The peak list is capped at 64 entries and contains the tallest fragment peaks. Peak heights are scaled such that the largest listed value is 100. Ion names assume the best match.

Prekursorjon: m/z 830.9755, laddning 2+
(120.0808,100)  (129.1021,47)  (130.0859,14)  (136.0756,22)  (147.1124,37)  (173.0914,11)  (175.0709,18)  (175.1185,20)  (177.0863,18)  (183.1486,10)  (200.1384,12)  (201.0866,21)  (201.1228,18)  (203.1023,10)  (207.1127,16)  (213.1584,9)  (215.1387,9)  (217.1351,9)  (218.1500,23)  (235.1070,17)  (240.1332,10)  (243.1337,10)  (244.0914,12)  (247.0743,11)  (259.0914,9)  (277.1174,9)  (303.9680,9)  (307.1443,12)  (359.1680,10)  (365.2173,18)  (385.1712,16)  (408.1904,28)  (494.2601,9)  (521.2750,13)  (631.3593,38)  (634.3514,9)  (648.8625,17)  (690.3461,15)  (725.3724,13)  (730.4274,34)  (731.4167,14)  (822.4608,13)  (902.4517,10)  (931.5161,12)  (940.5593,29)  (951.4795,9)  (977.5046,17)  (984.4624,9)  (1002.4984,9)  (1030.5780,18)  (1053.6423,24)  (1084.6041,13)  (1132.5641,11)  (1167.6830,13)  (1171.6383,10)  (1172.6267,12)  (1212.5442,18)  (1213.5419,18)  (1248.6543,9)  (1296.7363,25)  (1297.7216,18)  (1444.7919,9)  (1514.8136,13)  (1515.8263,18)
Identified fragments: imm(F) = 120.08, y1-H2O = 129.10, y1-NH3 = 130.09, y1 = 147.11, y2-H2O = 200.14, y2-NH3 = 201.12, int. LV = 213.16, y2 = 218.15, int. NE = 244.09, int. EF = 277.12, y3 = 365.22, y4 = 494.26, b5 = 631.36, b11^2 = 648.86, b6 = 730.43, precursor-NH3^2 = 822.46, y8 = 931.52, b8 = 940.56, y9 = 1030.58, b9 = 1053.64, b10 = 1167.68, b11 = 1296.74, b13 = 1514.81, b13 13C = 1515.83
Best match: RLVFDVPILNEFAK - firm
Molecular formula: C79H125N19O20 | Precursor error: +1.0 ppm | Measured neutral mass: 1659.936 Da | Residues the ladder does not order: R1-D5, P7-I8

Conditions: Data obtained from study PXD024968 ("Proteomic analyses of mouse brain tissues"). In terms of species, the sample is from Mus musculus. Digestion was done with trypsin. The instrument in this experiment was Q Exactive HF; ions were fragmented by HCD.